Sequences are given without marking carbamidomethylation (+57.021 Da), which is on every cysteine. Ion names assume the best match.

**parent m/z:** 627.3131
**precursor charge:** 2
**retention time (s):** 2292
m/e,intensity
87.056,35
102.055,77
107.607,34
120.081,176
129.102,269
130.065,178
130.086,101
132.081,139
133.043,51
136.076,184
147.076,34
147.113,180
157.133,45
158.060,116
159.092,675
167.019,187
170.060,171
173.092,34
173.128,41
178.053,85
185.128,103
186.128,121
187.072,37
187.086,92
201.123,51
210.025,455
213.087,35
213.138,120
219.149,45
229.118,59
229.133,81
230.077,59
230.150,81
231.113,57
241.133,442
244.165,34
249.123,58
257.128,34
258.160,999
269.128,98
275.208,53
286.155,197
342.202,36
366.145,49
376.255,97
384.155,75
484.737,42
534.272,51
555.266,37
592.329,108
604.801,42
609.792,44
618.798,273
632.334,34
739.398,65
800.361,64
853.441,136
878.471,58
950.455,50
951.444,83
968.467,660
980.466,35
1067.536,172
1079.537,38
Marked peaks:
immonium N	87.056
immonium E	102.055
immonium F	120.081
y1-H2O	129.102
y1-NH3	130.086
y1	147.113
immonium W	159.092
internal DN	230.077
internal TK	230.150
a2	258.160
y2	275.208
b2	286.155
y3	376.255
y8^2+	484.737
y9^2+	534.272
y5	592.329
prec-NH3^2+	618.798
y6	739.398
y7	853.441
y8-H2O	950.455
y8-NH3	951.444
y8	968.467
y9	1067.536
Peptide call: WVDNFSETKK
Posterior probability: 99%
Next best: none found
Precursor error: +2.3 ppm | Explained intensity: 55% | Cleavages seen: 8 of 9 | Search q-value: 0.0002 | Source protein: Failed axon connections protein (PLOB_00025530, A0ABN8NQE3) | Protein positions: 178-187 | Measured neutral mass: 1252.612 Da | Order not fixed by the main ion series: S6-E7

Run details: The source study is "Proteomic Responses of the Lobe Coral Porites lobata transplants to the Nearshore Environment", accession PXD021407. The sample was sourced from Porites lobata. Reciprocal transplant experiment with lobe coral colonies from a polluted nearshore site and a less polluted offshore site, testing whether the populations are locally adapted. Fragments of three colonies per population were back- or cross-transplanted for 30 days (4 origin-by-site treatments) and the coral host proteome was compared. Conditions of this sample: material: coral fragment; extract: host S9 post-mitochondrial protein fraction, tryptic digest. Peptides were produced with trypsin as the protease. Peptides were fragmented with HCD and the spectra were recorded on Q Exactive.